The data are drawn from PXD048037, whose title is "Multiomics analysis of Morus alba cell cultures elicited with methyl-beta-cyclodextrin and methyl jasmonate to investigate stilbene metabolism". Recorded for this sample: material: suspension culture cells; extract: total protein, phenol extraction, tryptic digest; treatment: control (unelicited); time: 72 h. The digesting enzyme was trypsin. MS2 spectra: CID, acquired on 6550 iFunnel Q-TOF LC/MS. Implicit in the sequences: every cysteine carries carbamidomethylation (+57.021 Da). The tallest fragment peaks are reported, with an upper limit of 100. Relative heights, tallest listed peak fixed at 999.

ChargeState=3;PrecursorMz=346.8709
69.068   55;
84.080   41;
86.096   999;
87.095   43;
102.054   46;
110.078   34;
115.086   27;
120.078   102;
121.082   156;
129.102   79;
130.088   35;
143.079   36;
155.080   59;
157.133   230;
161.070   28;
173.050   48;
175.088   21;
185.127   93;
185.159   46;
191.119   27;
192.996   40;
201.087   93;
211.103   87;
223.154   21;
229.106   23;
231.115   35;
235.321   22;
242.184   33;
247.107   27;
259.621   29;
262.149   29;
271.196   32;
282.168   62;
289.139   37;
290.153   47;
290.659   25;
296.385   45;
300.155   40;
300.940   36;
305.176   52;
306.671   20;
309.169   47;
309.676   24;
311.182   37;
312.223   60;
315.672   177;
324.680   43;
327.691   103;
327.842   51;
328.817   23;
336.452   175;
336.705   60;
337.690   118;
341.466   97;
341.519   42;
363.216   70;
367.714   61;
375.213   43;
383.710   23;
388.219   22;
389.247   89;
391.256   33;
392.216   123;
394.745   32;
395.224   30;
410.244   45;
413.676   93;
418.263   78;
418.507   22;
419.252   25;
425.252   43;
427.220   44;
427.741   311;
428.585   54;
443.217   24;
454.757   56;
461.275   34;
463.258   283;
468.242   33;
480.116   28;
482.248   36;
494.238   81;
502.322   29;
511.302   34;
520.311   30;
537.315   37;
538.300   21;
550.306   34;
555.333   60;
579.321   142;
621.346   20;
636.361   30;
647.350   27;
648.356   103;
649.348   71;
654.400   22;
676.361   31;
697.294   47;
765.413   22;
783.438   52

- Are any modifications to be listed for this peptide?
  None.

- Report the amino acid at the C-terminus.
  Lysine, i.e. K.

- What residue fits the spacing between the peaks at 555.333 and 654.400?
  The residue matching the gap of 99.067 is valine (V), residue mass 99.068.

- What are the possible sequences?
  LAAEVHLGTK, 0.99

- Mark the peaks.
  84.080 is Imm-K-NH3, 86.096 is Imm-L/I, 102.054 is Imm-E, 129.102 is y1-H2O, 130.088 is y1-NH3, 157.133 is a2, 185.127 is b2, 300.155 is int(AEV), 305.176 is y3, 367.714 is b7^2, 383.710 is y7-NH3^2, 392.216 is y7^2, 418.263 is y4, 427.741 is y8^2, 463.258 is y9^2, 537.315 is y5-H2O, 538.300 is y5-NH3, 555.333 is y5, 621.346 is b6, 654.400 is y6, 765.413 is y7-H2O, 783.438 is y7

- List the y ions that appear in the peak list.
  y3, y4, y5, y6, y7, y8 and y9.

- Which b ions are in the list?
  b2, b6 and b7.

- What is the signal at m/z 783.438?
  You are looking at y7 at m/z 783.438, which corresponds to the last 7 residues (EVHLGTK), charge 1+.